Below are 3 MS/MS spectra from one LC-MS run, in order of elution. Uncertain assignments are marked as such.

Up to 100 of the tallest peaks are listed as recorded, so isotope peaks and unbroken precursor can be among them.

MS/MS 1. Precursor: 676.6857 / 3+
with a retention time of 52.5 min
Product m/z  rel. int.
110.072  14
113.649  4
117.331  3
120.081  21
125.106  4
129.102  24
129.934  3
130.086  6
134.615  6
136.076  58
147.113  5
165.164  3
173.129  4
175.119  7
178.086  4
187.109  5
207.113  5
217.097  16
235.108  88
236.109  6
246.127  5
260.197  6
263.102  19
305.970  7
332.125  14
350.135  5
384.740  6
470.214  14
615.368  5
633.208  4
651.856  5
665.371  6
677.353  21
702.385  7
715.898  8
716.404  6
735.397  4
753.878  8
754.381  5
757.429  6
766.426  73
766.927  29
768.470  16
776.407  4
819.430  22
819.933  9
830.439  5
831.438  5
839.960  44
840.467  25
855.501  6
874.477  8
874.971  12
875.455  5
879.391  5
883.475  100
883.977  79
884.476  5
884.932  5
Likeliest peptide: [Acetyl]-GYSFTTTAEREIVRDIK, speculative
Ions assigned:
120.08: immonium F
129.10: y1-H2O
130.09: y1-NH3
136.08: immonium Y
147.11: y1
235.11: a2
236.11: a2 iso1
260.20: y2
263.10: b2
332.13: b3-H2O
350.14: b3
665.37: y11²⁺
715.90: y12²⁺
716.40: y12²⁺ iso1
766.43: y13²⁺
766.93: y13²⁺ iso1
831.44: y14-NH3²⁺
839.96: y14²⁺
840.47: y14²⁺ iso1
855.50: y7-NH3
874.48: y15-H2O²⁺
874.97: y15-H2O²⁺ iso1
883.48: y15²⁺
883.98: y15²⁺ iso1
884.48: y15²⁺ iso2
884.93: b15²⁺

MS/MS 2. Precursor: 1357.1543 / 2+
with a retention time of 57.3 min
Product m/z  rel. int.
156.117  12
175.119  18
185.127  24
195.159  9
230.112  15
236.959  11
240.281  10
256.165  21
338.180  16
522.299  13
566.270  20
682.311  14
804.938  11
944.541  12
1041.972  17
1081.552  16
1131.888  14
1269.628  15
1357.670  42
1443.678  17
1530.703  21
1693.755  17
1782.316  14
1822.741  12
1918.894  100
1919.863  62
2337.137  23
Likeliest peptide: AIAFTQYPQYSC[Propionamide]STTGSSLNAIYR, tentative
Ions assigned:
175.12: y1
185.13: b2
230.11: internal TQ
256.17: b3
338.18: y2
522.30: y4
1081.55: y10
1269.63: y12
1443.68: y13
1530.70: y14
1693.76: y15
1918.89: y17

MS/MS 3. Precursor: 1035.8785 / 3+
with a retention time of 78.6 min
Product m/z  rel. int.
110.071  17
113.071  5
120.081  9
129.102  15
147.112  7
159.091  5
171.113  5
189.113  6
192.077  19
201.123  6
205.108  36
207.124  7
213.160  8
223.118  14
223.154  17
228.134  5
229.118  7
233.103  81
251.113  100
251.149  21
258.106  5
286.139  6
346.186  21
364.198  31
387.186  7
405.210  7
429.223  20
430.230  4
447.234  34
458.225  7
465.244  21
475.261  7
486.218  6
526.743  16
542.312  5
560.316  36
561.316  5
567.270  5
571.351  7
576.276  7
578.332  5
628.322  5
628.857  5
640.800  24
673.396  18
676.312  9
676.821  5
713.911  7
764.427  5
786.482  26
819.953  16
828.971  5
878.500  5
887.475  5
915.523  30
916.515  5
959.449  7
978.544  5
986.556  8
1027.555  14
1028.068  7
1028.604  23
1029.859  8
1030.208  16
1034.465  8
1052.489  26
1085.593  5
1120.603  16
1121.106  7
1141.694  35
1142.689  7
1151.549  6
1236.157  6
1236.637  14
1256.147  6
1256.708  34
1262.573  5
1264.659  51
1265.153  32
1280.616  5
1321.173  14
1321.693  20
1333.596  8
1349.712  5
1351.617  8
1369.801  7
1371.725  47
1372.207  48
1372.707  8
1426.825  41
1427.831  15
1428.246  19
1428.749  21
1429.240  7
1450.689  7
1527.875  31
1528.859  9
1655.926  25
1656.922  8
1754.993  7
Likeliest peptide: [Acetyl]-AHITLGC[Carbamidomethyl]AADVEAVQTGLDLLEILRQEK, tentative
Ions assigned:
110.07: immonium H
129.10: y1-H2O
147.11: y1
171.11: internal LG
201.12: internal VE-CO
223.12: a2
223.15: internal HI-CO
228.13: internal VQ
229.12: internal VE
233.10: b2-H2O
251.11: b2
251.15: internal HI
258.11: internal QE
286.14: internal ADV
346.19: b3-H2O
364.20: b3
387.19: y3-NH3
447.23: b4-H2O
465.24: b4
526.74: b10²⁺
542.31: y4-H2O
560.32: y4
561.32: y4 iso1
567.27: b11-H2O²⁺
571.35: y9²⁺
576.28: b11²⁺
578.33: b5
628.86: y10²⁺
640.80: b12²⁺
673.40: y5
676.31: b13²⁺
713.91: y12²⁺
764.43: y13²⁺
786.48: y6
819.95: y14-NH3²⁺
915.52: y7
1027.56: y18²⁺
1028.60: y8
1029.86: precursor-H2O³⁺
1030.21: precursor-NH3³⁺
1052.49: b10
1120.60: y20²⁺
1121.11: y20²⁺ iso1
1141.69: y9
1142.69: y9 iso1
1151.55: b11
1236.16: y22²⁺
1256.15: y23-NH3²⁺
1256.71: y10
1262.57: b12-H2O
1264.66: y23²⁺
1265.15: y23²⁺ iso1
1280.62: b12
1321.17: y24²⁺
1333.60: b13-H2O
1351.62: b13
1369.80: y11
1371.73: y25²⁺
1426.83: y12
1427.83: y12 iso1
1428.25: y26²⁺
1428.75: y26²⁺ iso1
1429.24: y26²⁺ iso2
1450.69: b14
1527.88: y13
1655.93: y14
1656.92: y14 iso1
1754.99: y15

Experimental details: This one is from Homo sapiens. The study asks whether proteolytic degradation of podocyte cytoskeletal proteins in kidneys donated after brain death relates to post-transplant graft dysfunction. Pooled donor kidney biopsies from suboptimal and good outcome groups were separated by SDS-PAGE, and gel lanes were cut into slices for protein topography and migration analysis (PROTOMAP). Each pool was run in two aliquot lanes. Experimental condition: run type: fraction series; material: kidney cortex biopsy, pooled; fraction: gel slice 15. Digest: trypsin. Spectrometer: Q Exactive HF.